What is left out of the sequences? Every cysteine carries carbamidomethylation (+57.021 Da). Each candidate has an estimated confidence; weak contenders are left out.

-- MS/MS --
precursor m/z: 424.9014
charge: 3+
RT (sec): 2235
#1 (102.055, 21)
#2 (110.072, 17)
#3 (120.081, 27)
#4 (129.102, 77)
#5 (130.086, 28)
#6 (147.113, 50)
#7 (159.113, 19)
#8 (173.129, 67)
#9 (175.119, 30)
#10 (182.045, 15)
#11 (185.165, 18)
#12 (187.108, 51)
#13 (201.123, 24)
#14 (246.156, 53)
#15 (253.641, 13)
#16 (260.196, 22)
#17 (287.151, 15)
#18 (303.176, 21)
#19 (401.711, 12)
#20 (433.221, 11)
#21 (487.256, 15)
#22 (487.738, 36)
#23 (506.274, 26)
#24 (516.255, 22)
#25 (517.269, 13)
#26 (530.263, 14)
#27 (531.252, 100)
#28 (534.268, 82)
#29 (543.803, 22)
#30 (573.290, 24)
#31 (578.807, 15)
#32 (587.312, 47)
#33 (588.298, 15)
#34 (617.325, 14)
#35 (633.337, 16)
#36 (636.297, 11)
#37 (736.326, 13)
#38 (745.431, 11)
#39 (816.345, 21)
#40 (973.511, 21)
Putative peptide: VSLNNKNENLK [very high]
Modified residues: none
Formula: C53H93N17O19
Calculated monoisotopic mass: 1271.6834 Da
Error: -0.8 ppm
Explained intensity: 37%
Cleavages seen: 7 of 10
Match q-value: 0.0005
Termini: one end was not made by the enzyme
Peak annotations:
y1 147.113
y2 260.196
y5 617.325
y6 745.431
y8 973.511
y8++ 487.256
y9++ 543.803
y10++ 587.312
b2 187.108
y1-H2O 129.102
y1-NH3 130.086
y10-NH3++ 578.807
a2 159.113
immonium E 102.055

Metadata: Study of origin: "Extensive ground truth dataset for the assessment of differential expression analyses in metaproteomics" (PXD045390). Enzyme used for proteolysis: trypsin. How were the spectra acquired? On Orbitrap Exploris 480, using HCD.